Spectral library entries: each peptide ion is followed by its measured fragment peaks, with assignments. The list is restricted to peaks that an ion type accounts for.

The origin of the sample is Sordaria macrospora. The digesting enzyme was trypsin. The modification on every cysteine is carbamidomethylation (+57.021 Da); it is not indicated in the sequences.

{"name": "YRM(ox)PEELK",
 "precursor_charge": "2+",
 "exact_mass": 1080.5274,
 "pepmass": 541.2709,
 "moz": [84.045,84.081,86.097,101.108,102.055,129.102,130.086,136.076,147.113,242.186,260.197,292.177,303.146,320.171,347.153,356.145,371.228,389.241,403.206,467.205,509.272,615.330,629.306,693.296,698.373,758.349,794.346,822.343,871.432,935.432],
 "h": [21,348,419,25,59,628,298,153,558,77,466,18,92,88,29,17,59,34,24,72,999,45,159,82,24,746,34,495,323,179],
 "annotation": ["imm(E-H2O)","imm(K-NH3)","imm(L/I)","imm(K)","imm(E)","y1-H2O","y1-NH3","imm(Y)","y1","y2-H2O","y2","a2","b2-NH3","b2","b5++","internal PEE","y3-H2O","y3","b3-CH4SO","b3","parent-CH4SO++","y5","b5-CH4SO","b5","y6-CH4SO","b6-CH4SO","a6","b6","b7-CH4SO","b7"]}
Confidence: very strong

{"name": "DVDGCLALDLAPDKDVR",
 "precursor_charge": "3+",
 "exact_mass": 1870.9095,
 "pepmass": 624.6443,
 "moz": [133.043,157.133,169.097,175.118,185.128,187.107,215.102,218.059,229.120,246.127,274.120,274.187,300.155,330.129,331.144,333.085,342.202,345.157,365.198,389.212,402.180,413.238,446.169,456.207,517.307,571.309,606.827,663.372,712.366,729.389,771.894,800.425,829.413,913.508,1010.514,1028.537,1141.621,1212.652,1325.736],
 "h": [57,11,46,55,32,999,196,41,12,19,23,468,33,33,38,161,13,27,13,13,29,35,36,31,99,32,53,35,20,396,51,253,105,197,15,341,213,173,43],
 "annotation": ["imm(C(cam))","internal LA-CO","internal AP","y1","internal LA","a2","b2","internal GC","internal LD","internal CL-CO","internal CL","y2","internal ALD","b3","internal GCL","internal DGC","internal LDL","internal CLA","y6++","y3","internal GCLA","internal LALD","internal DGCL","internal PDKD","y4","y10++","y11++","y12++","y6-NH3","y6","y14++","y7","y15++","y8","y9-H2O","y9","y10","y11","y12"]}
Confidence: very strong

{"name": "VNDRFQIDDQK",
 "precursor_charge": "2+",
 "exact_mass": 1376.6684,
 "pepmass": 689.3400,
 "moz": [101.070,129.102,130.087,147.113,257.161,258.145,275.171,373.174,390.197,485.247,505.229,618.311,632.317,680.830,732.382,760.375,845.460,873.458,988.485,1103.512,1231.570],
 "h": [125,455,134,221,188,386,204,30,130,55,74,27,30,80,26,204,161,132,377,999,197],
 "annotation": ["imm(Q)","y1-H2O","y1-NH3","y1","y2-H2O","y2-NH3","y2","y3-NH3","y3","b4","y4","y5","b5","parent-NH3++","a6","b6","a7","b7","b8","b9","b10"]}
Confidence: very strong

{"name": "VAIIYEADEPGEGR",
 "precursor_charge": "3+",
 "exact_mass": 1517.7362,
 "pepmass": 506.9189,
 "moz": [136.076,143.118,155.081,159.076,171.112,175.119,185.129,187.071,199.180,217.081,227.175,232.141,245.076,249.159,265.118,277.154,284.125,284.197,293.113,298.103,298.212,316.113,361.183,364.149,369.287,397.281,400.194,406.198,418.204,461.276,477.233,479.177,498.229,515.258,560.343,626.290,644.296,759.329,812.353,830.363,941.393,959.412,1122.465],
 "h": [122,50,28,17,93,38,17,50,44,16,18,131,61,45,42,36,19,164,79,19,28,24,33,34,32,49,15,27,241,14,22,46,25,999,19,67,96,75,16,77,16,40,37],
 "annotation": ["imm(Y)","a2","internal PG","internal AD-CO","b2","y1","internal AI","internal AD","internal II-CO","internal DE-CO","internal II","y2","internal DE","internal IY-CO","internal YE-CO","internal IY","internal EPG","b3","internal YE","internal EAD-H2O","internal AII","internal EAD","y3","internal YEA","a4","b4","y4-H2O","internal IYE","y4","internal AIIY","internal IYEA","internal YEAD","y5-NH3","y5","b5","y6-H2O","y6","y7","y8-H2O","y8","y9-H2O","y9","y10"]}
Confidence: very strong

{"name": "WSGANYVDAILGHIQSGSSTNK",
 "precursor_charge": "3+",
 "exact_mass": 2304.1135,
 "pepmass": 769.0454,
 "moz": [246.125,261.149,274.117,313.127,499.190,593.287,662.253,680.321,764.398,791.350,808.374,813.914,921.458,1058.506,1097.521,1115.546,1228.629,1341.694,1527.764],
 "h": [99,226,207,216,235,114,94,282,300,102,361,77,659,174,88,999,673,156,141],
 "annotation": ["a2","y2","b2","b3-H2O","b5-NH3","y6","b6-NH3","y7","y15++","y8-NH3","y8","y16++","y9","y10","y11-H2O","y11","y12","y13","y15"]}
Confidence: very strong